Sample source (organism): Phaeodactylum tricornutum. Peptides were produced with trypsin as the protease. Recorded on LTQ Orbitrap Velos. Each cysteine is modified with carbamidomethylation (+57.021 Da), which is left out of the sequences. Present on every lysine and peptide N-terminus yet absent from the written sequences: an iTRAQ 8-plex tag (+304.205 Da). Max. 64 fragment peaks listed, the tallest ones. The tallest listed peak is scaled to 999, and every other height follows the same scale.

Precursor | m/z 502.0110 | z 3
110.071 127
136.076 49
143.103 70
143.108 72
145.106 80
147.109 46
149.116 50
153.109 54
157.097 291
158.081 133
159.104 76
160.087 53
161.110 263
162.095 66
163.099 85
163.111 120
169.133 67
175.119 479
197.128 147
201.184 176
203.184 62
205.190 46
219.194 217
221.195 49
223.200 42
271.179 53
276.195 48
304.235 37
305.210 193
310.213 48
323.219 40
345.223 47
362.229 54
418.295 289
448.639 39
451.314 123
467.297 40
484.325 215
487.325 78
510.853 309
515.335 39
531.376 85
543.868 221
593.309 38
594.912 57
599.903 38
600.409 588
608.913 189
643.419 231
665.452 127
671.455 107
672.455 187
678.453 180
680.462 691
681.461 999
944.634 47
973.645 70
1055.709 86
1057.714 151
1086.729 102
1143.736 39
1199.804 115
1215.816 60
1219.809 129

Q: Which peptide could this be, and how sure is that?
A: LLGKPVIR, highly likely

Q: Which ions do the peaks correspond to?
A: 600.409 (b6-NH3^2+), 175.119 (y1), 510.853 (b4^2+), 418.295 (b1), 543.868 (y7^2+), 484.325 (y4), 305.210 (tag ion), 608.913 (b6^2+), 665.452 (b7^2+), 1199.804 (b6-NH3), 1086.729 (y7), 531.376 (b2), 487.325 (y6^2+), 973.645 (y6), 271.179 (y2-NH3), 310.213 (PVI internal), 467.297 (y4-NH3), 599.903 (b6-H2O^2+)

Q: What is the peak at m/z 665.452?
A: m/z 665.452 is labelled b7^2+, which refers to the first 7 residues (LLGKPVI), charge 2+.

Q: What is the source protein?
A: Uncharacterized protein (PTTT1_LOCUS9473, A0A8J9SXT2), residues 104 to 111.